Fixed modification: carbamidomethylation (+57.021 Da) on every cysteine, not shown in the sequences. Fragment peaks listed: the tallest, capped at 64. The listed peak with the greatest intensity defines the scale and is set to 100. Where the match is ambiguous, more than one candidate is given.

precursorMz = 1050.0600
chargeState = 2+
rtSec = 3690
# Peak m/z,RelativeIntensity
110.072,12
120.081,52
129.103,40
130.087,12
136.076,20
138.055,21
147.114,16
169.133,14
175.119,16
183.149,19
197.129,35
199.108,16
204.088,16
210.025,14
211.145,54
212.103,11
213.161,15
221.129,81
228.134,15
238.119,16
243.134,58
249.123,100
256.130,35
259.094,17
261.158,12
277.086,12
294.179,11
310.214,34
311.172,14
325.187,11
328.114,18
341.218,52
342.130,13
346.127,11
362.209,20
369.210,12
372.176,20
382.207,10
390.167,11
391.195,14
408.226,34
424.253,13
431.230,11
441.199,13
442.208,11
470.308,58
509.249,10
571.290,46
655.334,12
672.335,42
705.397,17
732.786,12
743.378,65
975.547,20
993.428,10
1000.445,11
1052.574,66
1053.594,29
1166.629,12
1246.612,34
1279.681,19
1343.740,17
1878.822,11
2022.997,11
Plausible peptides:
1) TFIEESLLNPVIATYNFK | 99%
Elemental formula: C99H151N21O29 | Theoretical neutral mass: 2098.0987 Da | Error: +3.2 ppm | Protein: Protein STPG4 (STPG4, Q8N801) | Species: Homo sapiens | Neutral mass: 2098.105 Da
Fragment assignments:
249.123 → b(2)
221.129 → a(2)
1052.574 → y(9)
743.378 → y(6)
341.218 → int. LLN
120.081 → Imm-F
571.290 → y(4)
672.335 → y(5)
129.103 → y(1)-H2O
408.226 → y(3)
310.214 → int. PVI
136.076 → Imm-Y
372.176 → int. IEE
362.209 → b(3)
328.114 → int. EES-H2O
147.114 → y(1)
311.172 → int. NPV
391.195 → y(3)-NH3
1166.629 → y(10)
130.087 → y(1)-NH3
294.179 → y(2)
325.187 → int. LNP
346.127 → int. EES

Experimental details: The sample was obtained from Homo sapiens. Conditions of this sample: material: ejaculated spermatozoa. For digestion, trypsin was used. Fragmented by HCD.